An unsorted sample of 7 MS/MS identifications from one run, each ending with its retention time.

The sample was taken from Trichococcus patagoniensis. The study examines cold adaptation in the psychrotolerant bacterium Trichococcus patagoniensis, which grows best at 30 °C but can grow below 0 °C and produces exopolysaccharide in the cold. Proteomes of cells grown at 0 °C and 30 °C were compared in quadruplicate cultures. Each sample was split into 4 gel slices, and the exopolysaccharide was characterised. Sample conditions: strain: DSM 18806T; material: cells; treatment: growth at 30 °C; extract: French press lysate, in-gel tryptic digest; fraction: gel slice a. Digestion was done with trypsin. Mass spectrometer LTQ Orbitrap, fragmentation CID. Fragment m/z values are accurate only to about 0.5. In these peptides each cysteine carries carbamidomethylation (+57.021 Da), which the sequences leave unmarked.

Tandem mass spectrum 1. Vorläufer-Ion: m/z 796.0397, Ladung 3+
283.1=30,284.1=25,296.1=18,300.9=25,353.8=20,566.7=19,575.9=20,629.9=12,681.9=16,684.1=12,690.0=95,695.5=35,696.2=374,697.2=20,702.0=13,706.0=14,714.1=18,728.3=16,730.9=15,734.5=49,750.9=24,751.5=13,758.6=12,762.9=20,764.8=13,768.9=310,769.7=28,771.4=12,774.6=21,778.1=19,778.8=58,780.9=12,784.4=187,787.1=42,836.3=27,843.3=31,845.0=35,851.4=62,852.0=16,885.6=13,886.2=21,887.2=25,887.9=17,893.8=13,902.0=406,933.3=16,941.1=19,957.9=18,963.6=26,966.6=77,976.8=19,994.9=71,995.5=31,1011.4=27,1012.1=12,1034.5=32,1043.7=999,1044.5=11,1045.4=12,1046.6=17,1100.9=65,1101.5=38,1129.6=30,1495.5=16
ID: QGDPGETQFYLSLEDDLM[Oxidation]RR [high, 99%]
Peak labels: y13 2+ at 851.4 | y14 2+ at 902.0 | y15 2+ at 966.6 | y16 2+ at 994.9 | y17 2+ at 1043.7 | y17 3+ at 696.2 | y18 2+ at 1100.9 | y18 3+ at 734.5 | y19 2+ at 1129.6 | y17-H2O 2+ at 1034.5 | y17-H2O 3+ at 690.0 | b3-H2O at 283.1 | b14-H2O 2+ at 774.6
RT: 43.3 min

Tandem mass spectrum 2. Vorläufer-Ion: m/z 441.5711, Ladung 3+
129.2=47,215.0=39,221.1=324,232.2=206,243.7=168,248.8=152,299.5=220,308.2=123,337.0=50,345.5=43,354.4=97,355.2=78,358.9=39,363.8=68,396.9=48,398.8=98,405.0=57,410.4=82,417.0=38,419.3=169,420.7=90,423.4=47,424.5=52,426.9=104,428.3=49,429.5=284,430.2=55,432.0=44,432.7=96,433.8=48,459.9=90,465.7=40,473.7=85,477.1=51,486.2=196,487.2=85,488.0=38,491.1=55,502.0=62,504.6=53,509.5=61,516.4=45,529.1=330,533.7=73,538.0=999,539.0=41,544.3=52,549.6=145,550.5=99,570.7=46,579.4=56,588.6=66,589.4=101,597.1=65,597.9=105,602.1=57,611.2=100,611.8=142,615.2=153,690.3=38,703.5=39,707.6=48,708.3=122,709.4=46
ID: TFKTTEEGGKPK [high, 99%]
Peak labels: y5 at 486.2 | y6 at 615.2 | y6 2+ at 308.2 | y9 2+ at 473.7 | y10 2+ at 538.0 | y11 2+ at 611.2 | b6 at 708.3 | b7 2+ at 419.3 | a2 at 221.1 | b2 or y7 3+ at 248.8 | y5 iso1 at 487.2 | b6 iso1 at 709.4
RT: 7.7 min

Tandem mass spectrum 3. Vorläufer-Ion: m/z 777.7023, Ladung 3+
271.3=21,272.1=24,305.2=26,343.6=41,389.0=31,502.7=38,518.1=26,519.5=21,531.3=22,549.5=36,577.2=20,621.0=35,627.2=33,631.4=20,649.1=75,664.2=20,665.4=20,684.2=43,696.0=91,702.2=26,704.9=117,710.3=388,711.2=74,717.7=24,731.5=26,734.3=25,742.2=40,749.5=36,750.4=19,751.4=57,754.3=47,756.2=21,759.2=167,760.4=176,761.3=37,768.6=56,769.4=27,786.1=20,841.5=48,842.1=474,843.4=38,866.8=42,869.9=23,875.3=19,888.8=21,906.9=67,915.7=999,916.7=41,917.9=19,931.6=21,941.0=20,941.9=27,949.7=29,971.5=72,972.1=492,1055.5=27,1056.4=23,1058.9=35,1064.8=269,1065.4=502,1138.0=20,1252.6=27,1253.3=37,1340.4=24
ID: AMWLFYEHPESDFFGAKQK [high, 99%]
Peak labels: y5 at 531.3 | y11 2+ at 627.2 | y12 2+ at 696.0 | y13 2+ at 760.4 | y14 2+ at 842.1 | y15 2+ at 915.7 | y16 2+ at 972.1 | y17 2+ at 1065.4 | y17 3+ at 710.3 | b3 at 389.0 | b5-H2O at 631.4
RT: 45.2 min

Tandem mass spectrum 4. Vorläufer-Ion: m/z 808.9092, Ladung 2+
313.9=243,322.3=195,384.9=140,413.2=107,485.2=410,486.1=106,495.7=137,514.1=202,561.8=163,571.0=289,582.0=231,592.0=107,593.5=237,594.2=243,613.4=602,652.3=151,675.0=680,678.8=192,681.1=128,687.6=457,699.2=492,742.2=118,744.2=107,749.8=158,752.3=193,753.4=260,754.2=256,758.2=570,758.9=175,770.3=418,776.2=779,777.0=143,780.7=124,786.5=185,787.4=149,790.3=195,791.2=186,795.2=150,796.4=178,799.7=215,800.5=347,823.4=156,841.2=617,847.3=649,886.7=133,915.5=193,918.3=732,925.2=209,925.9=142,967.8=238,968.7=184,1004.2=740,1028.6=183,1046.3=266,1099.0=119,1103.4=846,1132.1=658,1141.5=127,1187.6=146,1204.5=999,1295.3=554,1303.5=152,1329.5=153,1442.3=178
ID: IEAVTGQAAYQYFR [high, 99%]
Peak labels: y3 at 485.2 | y4 at 613.4 | y5 at 776.2 | y6 at 847.3 | y7 at 918.3 | y8 at 1046.3 | y9 at 1103.4 | y10 at 1204.5 | y11 at 1303.5 | y11 2+ at 652.3 | y12 2+ at 687.6 | b3 at 313.9 | b4 at 413.2 | b5 at 514.1 | b6 at 571.0 | b7 at 699.2 | b8 at 770.3 | b9 at 841.2 | b10 at 1004.2 | b12 at 1295.3 | b13 at 1442.3 | y5-H2O at 758.2 | b7-H2O at 681.1 | b8-H2O or y13 2+ at 752.3 | prec-H2O 2+ at 799.7 | prec-NH3 2+ at 800.5 | y5 iso1 at 777.0
RT: 33.2 min

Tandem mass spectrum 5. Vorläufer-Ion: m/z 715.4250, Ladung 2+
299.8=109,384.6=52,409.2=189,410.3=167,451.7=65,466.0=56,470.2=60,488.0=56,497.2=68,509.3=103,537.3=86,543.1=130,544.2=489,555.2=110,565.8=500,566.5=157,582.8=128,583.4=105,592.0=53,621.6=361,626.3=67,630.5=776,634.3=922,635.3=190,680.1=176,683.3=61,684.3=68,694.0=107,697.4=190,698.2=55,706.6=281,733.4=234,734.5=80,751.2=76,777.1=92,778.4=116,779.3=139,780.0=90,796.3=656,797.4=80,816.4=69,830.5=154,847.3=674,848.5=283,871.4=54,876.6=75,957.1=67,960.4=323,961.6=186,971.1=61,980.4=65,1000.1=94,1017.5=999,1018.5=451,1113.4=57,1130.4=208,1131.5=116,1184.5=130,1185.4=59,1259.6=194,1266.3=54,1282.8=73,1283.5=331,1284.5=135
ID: AVELGLNVPKYVK [high, 99%]
Peak labels: y3 at 409.2 | y4 at 537.3 | y5 at 634.3 | y6 at 733.4 | y7 at 847.3 | y8 at 960.4 | y9 at 1017.5 | y9 2+ at 509.3 | y10 at 1130.4 | y10 2+ at 565.8 | y11 at 1259.6 | y11 2+ at 630.5 | b5 at 470.2 | b7 at 697.4 | b8 at 796.3 | b11 at 1184.5 | b12 at 1283.5 | y10-NH3 at 1113.4 | b8-H2O at 778.4 | b8-NH3 at 779.3 | a6 at 555.2 | y12 2+ or b7-NH3 at 680.1 | prec-H2O 2+ at 706.6 | y5 iso1 at 635.3 | b7 iso1 at 698.2 | y6 iso1 at 734.5 | b8 iso1 at 797.4 | y7 iso1 at 848.5 | y8 iso1 at 961.6 | y9 iso1 at 1018.5 | y10 iso1 at 1131.5 | b11 iso1 at 1185.4 | b12 iso1 at 1284.5
RT: 31.0 min

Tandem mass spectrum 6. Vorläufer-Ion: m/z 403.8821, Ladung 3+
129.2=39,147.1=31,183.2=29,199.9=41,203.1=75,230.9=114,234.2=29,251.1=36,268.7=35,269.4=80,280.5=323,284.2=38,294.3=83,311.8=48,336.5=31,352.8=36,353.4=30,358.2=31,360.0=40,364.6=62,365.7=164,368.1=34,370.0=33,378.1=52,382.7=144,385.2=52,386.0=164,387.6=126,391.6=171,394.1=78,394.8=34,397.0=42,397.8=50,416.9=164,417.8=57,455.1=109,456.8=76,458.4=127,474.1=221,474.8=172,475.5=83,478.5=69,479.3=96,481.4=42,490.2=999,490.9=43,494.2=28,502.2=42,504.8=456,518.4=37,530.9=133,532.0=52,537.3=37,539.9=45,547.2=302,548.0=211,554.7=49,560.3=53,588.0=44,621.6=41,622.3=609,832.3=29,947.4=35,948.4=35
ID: TEM[Oxidation]PLPQHIK [high, 99%]
Peak labels: y1 at 147.1 | y3 at 397.0 | y5 at 622.3 | y5 2+ at 311.8 | y6 2+ at 368.1 | y7 at 832.3 | y7 2+ at 416.9 | y8 2+ at 490.2 | y9 2+ at 554.7 | b2 at 230.9 | b3 at 378.1 | b5 2+ at 294.3 | b8 2+ at 475.5 | a2 at 203.1
RT: 14.3 min

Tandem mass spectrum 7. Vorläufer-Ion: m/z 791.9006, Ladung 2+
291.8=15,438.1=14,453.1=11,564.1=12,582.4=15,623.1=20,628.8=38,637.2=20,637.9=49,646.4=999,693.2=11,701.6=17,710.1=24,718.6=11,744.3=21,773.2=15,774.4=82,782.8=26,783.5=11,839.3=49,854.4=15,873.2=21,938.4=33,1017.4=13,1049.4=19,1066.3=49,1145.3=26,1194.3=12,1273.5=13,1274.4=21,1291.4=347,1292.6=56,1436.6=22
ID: YQPQQVESGKYQK [high, 99%]
Peak labels: y3 at 438.1 | y7 at 839.3 | y8 at 938.4 | y9 at 1066.3 | y11 at 1291.4 | y11 2+ at 646.4 | b6 at 744.3 | b7 at 873.2 | b9 at 1017.4 | b10 at 1145.3 | b12 at 1436.6 | y11-NH3 at 1274.4 | prec-H2O 2+ at 782.8 | y11 iso1 at 1292.6
RT: 12.5 min